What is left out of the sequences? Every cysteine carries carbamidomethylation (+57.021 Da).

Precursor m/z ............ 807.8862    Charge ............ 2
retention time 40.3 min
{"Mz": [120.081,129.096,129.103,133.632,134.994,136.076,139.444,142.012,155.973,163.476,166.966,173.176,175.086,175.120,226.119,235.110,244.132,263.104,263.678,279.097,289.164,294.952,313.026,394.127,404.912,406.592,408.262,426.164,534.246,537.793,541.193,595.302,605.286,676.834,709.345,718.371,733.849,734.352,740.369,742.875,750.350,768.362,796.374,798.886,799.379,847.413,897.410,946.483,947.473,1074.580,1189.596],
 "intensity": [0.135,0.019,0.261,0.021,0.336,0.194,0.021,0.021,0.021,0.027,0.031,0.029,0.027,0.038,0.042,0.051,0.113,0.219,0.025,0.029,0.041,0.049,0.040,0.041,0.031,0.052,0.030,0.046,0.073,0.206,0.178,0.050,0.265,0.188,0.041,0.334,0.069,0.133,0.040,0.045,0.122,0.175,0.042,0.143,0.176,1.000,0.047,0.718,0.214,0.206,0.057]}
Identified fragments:
175.120: y1
289.164: y2
534.246: y4
605.286: y5
718.371: y6
847.413: y7
946.483: y8
1074.580: y9
537.793: y9^2
1189.596: y10
595.302: y10^2
676.834: y11^2
734.352: y12^2
263.104: b2
426.164: b3
541.193: b4
768.362: b6
897.410: b7
750.350: b6-H2O
235.110: a2
740.369: a6
798.886: precursor-H2O^2
799.379: precursor-NH3^2
244.132: int. DK
279.097: int. DY
394.127: int. DYD
120.081: Imm-F
136.076: Imm-Y
Possible identities:
1) FDYDKVELANMNR (confidence 99%)
Monoisotopic mass: 1613.7508 Da
Precursor mass error: +4.4 ppm
Bonds covered: 11 of 12
Source protein: Ubiquitin-like modifier-activating enzyme 5 (UBA5, Q9GZZ9)
Position in protein: 103-115
Species: Homo sapiens
Observed mass: 1613.758 Da
Order not shown by the fragments: N10-M11

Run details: Species of origin: Homo sapiens. The peptide ions were fragmented by HCD.